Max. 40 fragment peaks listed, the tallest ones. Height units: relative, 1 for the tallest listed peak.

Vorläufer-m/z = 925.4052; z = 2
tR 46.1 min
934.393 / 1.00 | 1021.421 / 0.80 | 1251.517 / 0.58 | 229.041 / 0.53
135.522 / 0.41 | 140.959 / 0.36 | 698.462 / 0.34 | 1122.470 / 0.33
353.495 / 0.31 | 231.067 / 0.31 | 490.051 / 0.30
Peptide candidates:
1. ILNEEETSPQC(+57.02)QMDR [fairly confident]
Mods: carbamidomethylation on C11
Calculated monoisotopic mass: 1848.7982 Da
Matched intensity: 51%
Cleavages seen: 4 of 14
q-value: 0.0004
Protein: NCK-interacting protein with SH3 domain (NCKIPSD, Q9NZQ3)
Organism: Homo sapiens
Precursor neutral mass: 1848.796 Da
Residues the ladder does not order: I1-E5, P9-R15
Annotation: 934.39: y7, 1021.42: y8, 1122.47: y9, 1251.52: y10

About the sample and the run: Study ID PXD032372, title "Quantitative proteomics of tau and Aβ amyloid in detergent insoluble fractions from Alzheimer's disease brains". This sample is of Homo sapiens origin. Conditions of this sample: material: frontal cortex; clinical group: Alzheimer's disease. Proteins were cut into peptides with trypsin. MS/MS on Orbitrap Eclipse, fragmentation by HCD.